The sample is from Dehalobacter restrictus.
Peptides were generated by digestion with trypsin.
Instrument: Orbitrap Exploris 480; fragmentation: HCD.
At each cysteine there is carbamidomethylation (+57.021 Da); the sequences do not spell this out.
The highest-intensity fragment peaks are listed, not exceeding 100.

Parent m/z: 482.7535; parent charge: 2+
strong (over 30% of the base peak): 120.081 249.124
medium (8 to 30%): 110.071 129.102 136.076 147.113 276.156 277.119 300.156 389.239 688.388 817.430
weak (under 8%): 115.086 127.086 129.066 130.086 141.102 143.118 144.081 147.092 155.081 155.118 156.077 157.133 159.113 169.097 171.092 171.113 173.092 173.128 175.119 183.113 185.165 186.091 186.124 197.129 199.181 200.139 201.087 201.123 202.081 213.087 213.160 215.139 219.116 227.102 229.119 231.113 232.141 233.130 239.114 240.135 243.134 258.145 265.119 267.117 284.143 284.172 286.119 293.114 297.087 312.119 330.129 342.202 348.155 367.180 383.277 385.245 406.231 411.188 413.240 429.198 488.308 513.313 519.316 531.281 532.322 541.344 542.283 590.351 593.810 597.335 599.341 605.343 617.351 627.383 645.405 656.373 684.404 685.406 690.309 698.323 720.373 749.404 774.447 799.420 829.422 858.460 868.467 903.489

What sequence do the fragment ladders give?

The precursor at m/z 482.7535 with charge 2+ has a neutral mass of 963.492 Da.

y series from the C-terminal end, starting value H2O + H+ (19.018):
y1 147.113: +128.095 = K
y2 276.156: +129.043 = E
y3 389.239: +113.083 = L/I
y4 488.308: +99.069 = V
y5 617.351: +129.043 = E
y6 688.388: +71.037 = A
y7 817.430: +129.042 = E
What remains between the final y ion and the whole peptide (MH+)? 147.07 = F

The b series is read from the N-terminus and starts from a proton (1.007):
b2 277.119: +276.112 = perhaps E + F (order unknown)
b3 348.155: +71.036 = A

Sequence matched: FEAEVLEK (theoretical mass 963.491 Da). Caveat: nothing in these steps tells L from I.

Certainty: 0.99
Peaks accounted for: 120.08 -> imm. F; 129.10 -> y1-18; 130.09 -> y1-17; 147.11 -> y1; 173.09 -> int. EA-28; 185.17 -> int. VL-28; 201.09 -> int. EA; 201.12 -> int. EV-28; 213.16 -> int. VL; 215.14 -> int. LE-28; 229.12 -> int. EV; 243.13 -> int. LE; 249.12 -> a2; 258.15 -> y2-18; 276.16 -> y2; 277.12 -> b2; 300.16 -> int. AEV; 312.12 -> int. EAE-18; 330.13 -> int. EAE; 342.20 -> int. EVL; 348.16 -> b3; 389.24 -> y3; 413.24 -> int. AEVL; 429.20 -> int. EAEV; 488.31 -> y4; 599.34 -> y5-18; 617.35 -> y5; 688.39 -> y6; 799.42 -> y7-18; 817.43 -> y7